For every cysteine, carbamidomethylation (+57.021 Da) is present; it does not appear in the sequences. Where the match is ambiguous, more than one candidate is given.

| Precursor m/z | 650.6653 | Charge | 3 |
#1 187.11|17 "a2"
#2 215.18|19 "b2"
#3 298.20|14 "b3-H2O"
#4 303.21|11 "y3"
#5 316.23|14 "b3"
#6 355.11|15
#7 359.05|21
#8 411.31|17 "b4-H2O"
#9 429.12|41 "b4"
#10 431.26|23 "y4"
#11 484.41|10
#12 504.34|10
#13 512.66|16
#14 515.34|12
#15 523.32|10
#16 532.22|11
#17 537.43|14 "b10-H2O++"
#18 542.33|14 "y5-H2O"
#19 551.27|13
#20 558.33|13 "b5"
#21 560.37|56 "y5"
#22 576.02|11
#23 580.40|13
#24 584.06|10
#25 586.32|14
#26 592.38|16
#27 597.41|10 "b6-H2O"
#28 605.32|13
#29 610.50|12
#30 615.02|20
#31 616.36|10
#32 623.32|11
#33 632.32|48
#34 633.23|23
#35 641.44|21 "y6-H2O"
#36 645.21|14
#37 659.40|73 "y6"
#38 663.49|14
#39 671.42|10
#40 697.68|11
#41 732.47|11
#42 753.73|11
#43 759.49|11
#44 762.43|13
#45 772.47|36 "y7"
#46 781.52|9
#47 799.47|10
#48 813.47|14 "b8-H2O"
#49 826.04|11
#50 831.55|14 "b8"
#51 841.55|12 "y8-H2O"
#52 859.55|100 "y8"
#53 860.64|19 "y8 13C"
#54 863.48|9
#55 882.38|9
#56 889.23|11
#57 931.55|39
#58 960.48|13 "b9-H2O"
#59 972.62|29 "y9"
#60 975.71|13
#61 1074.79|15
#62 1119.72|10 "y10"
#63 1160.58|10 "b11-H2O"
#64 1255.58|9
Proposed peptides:
1. DVTIEGTDFLSLVEQGAR - 99%
Formula: C84H136N22O31
Explained intensity: 53%
Bond coverage: 12 of 17
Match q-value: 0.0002
Measured neutral mass: 1948.974 Da

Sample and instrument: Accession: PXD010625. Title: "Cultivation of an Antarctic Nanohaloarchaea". Experimental condition: run type: fraction series; organism: Candidatus Nanohaloarchaeum antarcticus with Halorubrum lacusprofundi (enrichment co-culture); material: cells (whole cell protein extract); extract: SDS-PAGE gel slice, in-gel trypsin digest; fraction: gel slice 95-175 kDa. Protease for the digest: trypsin. The data come from Orbitrap Fusion Lumos. Fragment masses are of low resolution, good to about 0.5 m/z.